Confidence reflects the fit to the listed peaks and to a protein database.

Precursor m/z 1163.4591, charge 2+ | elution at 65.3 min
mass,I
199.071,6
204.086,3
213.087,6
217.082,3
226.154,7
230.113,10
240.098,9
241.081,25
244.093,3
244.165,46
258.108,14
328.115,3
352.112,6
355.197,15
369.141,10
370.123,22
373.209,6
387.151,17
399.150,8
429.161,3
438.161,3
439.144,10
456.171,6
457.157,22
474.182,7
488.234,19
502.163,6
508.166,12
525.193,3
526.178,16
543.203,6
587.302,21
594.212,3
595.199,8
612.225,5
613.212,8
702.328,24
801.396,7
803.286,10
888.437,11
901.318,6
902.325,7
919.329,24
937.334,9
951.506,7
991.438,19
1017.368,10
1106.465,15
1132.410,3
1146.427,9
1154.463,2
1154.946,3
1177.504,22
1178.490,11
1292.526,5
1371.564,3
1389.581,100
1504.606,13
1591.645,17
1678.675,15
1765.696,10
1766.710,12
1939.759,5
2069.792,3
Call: QEESSSSSDPDADCSVDVDEPK
Conf.: 99%
Modified residues: none
Formula: C90H140N24O46S
Monoisotopic mass: 2324.9074 Da
Bonds covered: 19 of 21
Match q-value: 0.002
Order taken from the database: Q1-E2, P21-K22
Ion assignments: 1389.581 (y13+), 244.165 (y2+), 241.081 (b2-NH3+), 919.329 (b9-H2O+), 702.328 (y6+), 457.157 (b4-NH3+), 1177.504 (y11+), 370.123 (b3-NH3+), 587.302 (y5+), 991.438 (y9+), 488.234 (y4+), 387.151 (b3+), 1591.645 (y15+), 1106.465 (y10+), 355.197 (y3-H2O+), 1678.675 (y16+), 258.108 (b2+), 1504.606 (y14+), 1766.710 (y17+ iso1), 888.437 (y8+), 369.141 (b3-H2O+), 1765.696 (y17+), 1017.368 (b10-NH3+), 230.113 (a2+), 240.098 (b2-H2O+), 937.334 (b9+), 399.150 (int. DPDA), 801.396 (y7+), 474.182 (b4+), 226.154 (y2-H2O+), 213.087 (int. DP), 373.209 (y3+), 199.071 (int. ES-H2O), 543.203 (b5-H2O+), 456.171 (b4-H2O+), 1292.526 (y12+), 1939.759 (y19+), 1371.564 (y13-H2O+), 328.115 (int. DPD), 1154.946 (precursor-NH3++), 217.082 (int. ES), 1154.463 (precursor-H2O++)

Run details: The study covers Macaca mulatta and Rattus norvegicus. Recorded for this sample: material: dorsolateral prefrontal cortex; time: 19.5 years of age; age group: aged, low tau phosphorylation; extract: heat-stable fraction, total lysate (unenriched). Proteolysis was carried out with trypsin. Run on Q Exactive.